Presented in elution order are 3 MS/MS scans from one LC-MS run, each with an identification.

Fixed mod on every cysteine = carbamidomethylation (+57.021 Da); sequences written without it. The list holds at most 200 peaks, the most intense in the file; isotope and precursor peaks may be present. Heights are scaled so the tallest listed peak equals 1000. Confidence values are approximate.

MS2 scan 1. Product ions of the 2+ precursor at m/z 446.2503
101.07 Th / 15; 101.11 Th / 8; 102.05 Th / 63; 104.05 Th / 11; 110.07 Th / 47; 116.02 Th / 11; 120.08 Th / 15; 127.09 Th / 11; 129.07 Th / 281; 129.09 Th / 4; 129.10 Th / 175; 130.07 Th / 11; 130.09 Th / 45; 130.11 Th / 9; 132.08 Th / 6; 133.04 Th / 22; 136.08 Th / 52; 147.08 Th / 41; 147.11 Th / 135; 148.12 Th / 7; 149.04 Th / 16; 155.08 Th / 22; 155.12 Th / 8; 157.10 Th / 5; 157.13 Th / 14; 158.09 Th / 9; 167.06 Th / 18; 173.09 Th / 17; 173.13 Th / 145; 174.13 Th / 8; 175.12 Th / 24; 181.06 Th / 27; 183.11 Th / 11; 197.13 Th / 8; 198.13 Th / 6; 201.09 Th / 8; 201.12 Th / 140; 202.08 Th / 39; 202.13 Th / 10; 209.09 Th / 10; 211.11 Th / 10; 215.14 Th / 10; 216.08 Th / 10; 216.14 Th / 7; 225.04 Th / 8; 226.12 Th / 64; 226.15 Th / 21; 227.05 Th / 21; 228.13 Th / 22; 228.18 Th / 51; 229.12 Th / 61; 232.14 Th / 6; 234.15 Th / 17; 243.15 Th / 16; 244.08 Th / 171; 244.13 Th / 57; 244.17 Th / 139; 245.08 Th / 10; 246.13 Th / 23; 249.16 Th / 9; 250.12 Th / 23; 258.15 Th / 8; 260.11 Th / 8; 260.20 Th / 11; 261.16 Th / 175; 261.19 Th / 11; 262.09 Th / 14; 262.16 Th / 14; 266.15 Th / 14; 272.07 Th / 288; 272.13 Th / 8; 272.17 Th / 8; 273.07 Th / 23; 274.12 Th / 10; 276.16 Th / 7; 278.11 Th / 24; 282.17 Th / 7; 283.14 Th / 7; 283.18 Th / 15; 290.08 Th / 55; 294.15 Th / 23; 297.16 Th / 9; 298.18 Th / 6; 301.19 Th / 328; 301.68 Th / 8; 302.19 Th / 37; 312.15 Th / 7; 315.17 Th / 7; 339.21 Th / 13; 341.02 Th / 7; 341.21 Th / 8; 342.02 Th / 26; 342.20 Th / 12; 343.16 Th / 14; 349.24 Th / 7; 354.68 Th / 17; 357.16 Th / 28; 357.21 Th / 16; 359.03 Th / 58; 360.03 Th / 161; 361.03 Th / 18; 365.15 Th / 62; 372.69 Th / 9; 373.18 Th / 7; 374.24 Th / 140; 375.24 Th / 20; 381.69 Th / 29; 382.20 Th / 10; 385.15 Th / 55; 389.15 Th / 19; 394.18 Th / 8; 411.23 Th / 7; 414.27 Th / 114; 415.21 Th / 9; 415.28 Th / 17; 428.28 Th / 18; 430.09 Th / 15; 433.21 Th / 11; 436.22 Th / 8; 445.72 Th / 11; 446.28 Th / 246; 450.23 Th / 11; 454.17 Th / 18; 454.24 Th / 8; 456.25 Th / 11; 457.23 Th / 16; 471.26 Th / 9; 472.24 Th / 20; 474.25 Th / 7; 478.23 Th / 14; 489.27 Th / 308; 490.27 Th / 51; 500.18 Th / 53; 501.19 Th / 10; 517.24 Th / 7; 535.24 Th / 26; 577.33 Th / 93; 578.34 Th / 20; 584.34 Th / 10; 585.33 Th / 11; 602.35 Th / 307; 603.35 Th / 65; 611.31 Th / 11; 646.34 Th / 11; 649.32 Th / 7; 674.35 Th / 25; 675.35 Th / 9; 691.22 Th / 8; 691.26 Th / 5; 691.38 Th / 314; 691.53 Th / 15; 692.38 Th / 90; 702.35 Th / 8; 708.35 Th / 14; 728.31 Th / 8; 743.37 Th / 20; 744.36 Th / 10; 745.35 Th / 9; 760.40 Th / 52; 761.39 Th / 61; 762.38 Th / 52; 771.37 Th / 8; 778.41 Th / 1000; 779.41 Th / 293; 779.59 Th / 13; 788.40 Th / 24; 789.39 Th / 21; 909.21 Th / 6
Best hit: ISNYIGPK
Match confidence: very strong, 99%
Labelled peaks: 147.11 -> y1 | 244.17 -> y2 | 301.19 -> y3 | 414.27 -> y4 | 577.33 -> y5 | 691.38 -> y6 | 778.41 -> y7 | 201.12 -> b2 | 315.17 -> b3 | 478.23 -> b4 | 129.10 -> y1-18 | 130.09 -> y1-17 | 226.15 -> y2-18 | 283.18 -> y3-18 | 674.35 -> y6-17 | 760.40 -> y7-18 | 761.39 -> y7-17 | 183.11 -> b2-18 | 297.16 -> b3-18 | 173.13 -> a2 | 450.23 -> a4 | 127.09 -> internal GP-28 | 155.08 -> internal GP | 202.08 -> internal SN | 250.12 -> internal NY-28 | 278.11 -> internal NY | 365.15 -> internal SNY | 101.11 -> immonium K | 136.08 -> immonium Y | 130.11 -> y1-18+i | 148.12 -> y1+i | 174.13 -> a2+i | 202.13 -> b2+i | 302.19 -> y3+i | 415.28 -> y4+i | 578.34 -> y5+i | 692.38 -> y6+i | 779.41 -> y7+i

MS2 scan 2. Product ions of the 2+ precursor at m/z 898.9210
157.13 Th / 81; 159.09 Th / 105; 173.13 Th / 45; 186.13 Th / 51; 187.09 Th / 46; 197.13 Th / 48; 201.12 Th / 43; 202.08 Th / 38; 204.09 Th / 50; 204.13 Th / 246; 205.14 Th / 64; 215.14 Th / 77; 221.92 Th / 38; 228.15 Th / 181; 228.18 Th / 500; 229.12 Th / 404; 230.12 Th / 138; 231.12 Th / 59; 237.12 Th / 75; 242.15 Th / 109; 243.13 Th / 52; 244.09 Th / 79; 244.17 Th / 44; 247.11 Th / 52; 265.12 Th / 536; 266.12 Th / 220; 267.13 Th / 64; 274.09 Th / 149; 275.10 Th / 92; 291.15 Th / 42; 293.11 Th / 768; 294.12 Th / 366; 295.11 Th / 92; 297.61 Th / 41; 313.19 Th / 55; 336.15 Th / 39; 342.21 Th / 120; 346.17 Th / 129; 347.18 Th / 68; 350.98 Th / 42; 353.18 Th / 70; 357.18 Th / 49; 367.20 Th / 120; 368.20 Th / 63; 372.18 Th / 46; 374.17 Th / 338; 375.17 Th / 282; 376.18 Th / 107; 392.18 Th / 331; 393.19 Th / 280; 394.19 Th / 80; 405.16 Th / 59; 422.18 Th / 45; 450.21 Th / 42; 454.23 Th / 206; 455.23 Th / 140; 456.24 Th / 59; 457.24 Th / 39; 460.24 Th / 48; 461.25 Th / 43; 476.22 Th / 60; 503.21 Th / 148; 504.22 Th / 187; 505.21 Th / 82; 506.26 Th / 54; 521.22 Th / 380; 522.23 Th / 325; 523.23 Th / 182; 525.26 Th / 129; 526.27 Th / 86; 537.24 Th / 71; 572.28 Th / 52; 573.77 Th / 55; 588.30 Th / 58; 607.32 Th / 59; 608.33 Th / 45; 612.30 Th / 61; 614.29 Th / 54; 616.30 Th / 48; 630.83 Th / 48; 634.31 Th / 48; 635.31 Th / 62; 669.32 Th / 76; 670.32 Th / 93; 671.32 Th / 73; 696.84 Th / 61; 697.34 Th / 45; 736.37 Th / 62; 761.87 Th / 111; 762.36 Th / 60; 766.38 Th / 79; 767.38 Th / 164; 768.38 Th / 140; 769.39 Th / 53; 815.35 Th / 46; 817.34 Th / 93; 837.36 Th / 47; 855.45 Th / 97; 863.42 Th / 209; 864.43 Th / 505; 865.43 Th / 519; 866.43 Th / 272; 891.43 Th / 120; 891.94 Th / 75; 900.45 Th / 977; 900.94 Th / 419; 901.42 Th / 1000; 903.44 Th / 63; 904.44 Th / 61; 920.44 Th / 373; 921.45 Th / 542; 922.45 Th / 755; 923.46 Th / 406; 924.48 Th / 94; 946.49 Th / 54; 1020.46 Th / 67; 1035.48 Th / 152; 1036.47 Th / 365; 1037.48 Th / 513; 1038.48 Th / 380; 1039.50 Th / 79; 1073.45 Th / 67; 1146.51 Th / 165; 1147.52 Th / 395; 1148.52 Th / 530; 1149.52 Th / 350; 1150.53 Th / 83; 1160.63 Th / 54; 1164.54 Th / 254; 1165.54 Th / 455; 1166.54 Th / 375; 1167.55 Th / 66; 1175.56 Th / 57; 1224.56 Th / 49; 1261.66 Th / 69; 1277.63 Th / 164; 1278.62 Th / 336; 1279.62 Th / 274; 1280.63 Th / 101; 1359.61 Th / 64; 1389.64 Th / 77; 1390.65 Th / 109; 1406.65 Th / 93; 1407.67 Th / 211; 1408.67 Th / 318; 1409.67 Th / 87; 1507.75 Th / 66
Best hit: EYVEIQDGPPGSASYGK
Match confidence: very strong, 99%
Labelled peaks: 204.13 -> y2 | 367.20 -> y3 | 454.23 -> y4 | 525.26 -> y5 | 612.30 -> y6 | 669.32 -> y7 | 766.38 -> y8 | 863.42 -> y9 | 920.44 -> y10 | 1035.48 -> y11 | 293.11 -> b2 | 392.18 -> b3 | 521.22 -> b4 | 634.31 -> b5 | 762.36 -> b6 | 186.13 -> y2-18 | 1146.51 -> y12-17 | 275.10 -> b2-18 | 374.17 -> b3-18 | 503.21 -> b4-18 | 616.30 -> b5-18 | 265.12 -> a2 | 205.14 -> y2+i | 266.12 -> a2+i | 267.13 -> a2+2i | 368.20 -> y3+i | 526.27 -> y5+i

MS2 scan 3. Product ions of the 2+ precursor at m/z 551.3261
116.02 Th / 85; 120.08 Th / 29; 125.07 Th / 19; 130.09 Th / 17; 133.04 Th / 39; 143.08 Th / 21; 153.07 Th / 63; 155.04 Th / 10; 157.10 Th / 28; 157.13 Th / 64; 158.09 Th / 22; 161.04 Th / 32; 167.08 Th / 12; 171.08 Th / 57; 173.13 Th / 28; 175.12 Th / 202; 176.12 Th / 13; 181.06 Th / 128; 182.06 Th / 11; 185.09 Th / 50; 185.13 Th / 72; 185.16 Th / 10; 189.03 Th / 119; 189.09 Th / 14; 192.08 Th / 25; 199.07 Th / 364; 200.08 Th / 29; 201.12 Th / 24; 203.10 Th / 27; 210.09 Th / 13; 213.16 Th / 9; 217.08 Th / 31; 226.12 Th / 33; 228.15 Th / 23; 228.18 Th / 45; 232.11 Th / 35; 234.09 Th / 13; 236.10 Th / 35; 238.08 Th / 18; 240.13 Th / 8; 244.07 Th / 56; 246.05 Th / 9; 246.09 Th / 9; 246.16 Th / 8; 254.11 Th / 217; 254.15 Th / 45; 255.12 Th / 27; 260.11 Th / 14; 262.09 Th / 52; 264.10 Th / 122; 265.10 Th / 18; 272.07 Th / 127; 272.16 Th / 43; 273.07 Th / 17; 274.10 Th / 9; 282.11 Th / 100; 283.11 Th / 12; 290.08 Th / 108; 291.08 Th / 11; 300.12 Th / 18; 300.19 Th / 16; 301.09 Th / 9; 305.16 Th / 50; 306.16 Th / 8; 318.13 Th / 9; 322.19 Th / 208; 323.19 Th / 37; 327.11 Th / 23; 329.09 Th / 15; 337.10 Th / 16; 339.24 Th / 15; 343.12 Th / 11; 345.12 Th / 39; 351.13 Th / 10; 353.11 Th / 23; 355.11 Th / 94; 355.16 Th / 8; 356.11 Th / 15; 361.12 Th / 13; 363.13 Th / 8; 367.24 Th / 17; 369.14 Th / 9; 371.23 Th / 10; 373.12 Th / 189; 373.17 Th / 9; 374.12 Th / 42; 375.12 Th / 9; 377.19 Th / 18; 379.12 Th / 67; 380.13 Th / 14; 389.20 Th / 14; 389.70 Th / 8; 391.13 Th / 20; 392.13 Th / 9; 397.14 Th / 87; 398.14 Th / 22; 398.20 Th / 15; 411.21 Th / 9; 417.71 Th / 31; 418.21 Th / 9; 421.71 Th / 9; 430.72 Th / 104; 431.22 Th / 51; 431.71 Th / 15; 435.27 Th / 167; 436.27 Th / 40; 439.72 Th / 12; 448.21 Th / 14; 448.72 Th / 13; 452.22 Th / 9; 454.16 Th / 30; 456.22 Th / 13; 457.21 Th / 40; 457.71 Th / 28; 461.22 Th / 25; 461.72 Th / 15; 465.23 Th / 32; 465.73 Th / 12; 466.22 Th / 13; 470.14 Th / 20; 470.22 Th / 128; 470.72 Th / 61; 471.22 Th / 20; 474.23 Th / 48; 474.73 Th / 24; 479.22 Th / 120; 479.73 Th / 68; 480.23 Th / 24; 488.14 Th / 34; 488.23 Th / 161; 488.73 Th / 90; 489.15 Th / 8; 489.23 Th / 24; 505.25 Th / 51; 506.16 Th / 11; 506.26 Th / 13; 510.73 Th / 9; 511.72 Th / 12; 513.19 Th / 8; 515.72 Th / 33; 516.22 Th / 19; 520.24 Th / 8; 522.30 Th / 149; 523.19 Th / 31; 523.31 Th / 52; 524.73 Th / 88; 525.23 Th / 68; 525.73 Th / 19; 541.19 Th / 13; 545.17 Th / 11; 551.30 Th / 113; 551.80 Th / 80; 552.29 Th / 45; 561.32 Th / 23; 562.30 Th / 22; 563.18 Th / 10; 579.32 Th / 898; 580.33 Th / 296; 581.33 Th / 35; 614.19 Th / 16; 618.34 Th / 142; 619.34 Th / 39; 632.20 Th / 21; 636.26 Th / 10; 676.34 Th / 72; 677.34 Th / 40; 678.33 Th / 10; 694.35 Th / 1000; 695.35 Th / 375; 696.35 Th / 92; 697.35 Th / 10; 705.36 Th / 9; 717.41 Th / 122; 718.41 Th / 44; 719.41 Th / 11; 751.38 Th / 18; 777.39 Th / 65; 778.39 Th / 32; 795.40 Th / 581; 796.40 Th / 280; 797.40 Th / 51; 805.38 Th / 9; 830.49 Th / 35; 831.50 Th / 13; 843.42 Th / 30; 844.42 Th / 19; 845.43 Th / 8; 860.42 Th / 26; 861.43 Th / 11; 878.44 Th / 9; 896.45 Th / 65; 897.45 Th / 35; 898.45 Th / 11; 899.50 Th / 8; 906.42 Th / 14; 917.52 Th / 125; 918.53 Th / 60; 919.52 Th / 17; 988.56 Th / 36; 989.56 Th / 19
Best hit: LASLVIQMAR
Match confidence: strong, 90%
Labelled peaks: 175.12 -> y1 | 246.16 -> y2 | 377.19 -> y3 | 505.25 -> y4 | 618.34 -> y5 | 717.41 -> y6 | 830.49 -> y7 | 917.52 -> y8 | 988.56 -> y9 | 185.13 -> b2 | 272.16 -> b3 | 158.09 -> y1-17 | 488.23 -> y4-17 | 254.15 -> b3-18 | 367.24 -> b4-18 | 157.13 -> a2 | 489.23 -> y4-17+i | 506.26 -> y4+i | 619.34 -> y5+i | 718.41 -> y6+i | 719.41 -> y6+2i | 831.50 -> y7+i | 918.53 -> y8+i | 989.56 -> y9+i

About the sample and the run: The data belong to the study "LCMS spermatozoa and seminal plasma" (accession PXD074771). The specimen is from Equus caballus. Ejaculates separated into seminal plasma and sperm pellet; proteins digested and analysed by Vanquish nanoLC with Orbitrap Exploris 240 in DDA mode; Sequest HT search against horse UniProt proteome, 1% FDR. Conditions of this sample: material: seminal plasma. Proteolysis was carried out with trypsin. Fragmentation = HCD.